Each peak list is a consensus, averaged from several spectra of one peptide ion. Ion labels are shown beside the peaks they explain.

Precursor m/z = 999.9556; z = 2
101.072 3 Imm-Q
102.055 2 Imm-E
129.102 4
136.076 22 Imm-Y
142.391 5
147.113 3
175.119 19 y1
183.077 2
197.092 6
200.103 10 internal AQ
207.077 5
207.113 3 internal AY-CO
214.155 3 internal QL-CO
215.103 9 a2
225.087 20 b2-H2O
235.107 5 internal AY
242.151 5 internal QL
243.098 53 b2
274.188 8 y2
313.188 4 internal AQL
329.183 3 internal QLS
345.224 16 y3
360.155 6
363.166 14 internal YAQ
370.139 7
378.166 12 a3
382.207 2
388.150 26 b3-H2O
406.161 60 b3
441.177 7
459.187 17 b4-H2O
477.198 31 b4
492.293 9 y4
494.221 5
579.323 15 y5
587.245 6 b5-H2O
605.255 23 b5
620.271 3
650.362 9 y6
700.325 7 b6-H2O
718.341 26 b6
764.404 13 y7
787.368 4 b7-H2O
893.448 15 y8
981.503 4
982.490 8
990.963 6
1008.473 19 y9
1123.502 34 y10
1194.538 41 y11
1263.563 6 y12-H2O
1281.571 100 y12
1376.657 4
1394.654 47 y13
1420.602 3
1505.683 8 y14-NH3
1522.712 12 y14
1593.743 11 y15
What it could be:
1. [Acetyl]-EAYAQLSADDENASFAVR (confidence 99%)
Chemical formula: C85H127N23O33; Calculated monoisotopic mass: 1997.8967 Da; Matched intensity: 90%; Bond coverage: 16 of 17; Protein's organism: Escherichia coli; Residues the ladder does not order: E1-A2

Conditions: The sample under study is from Escherichia coli. Acquired with HCD fragmentation.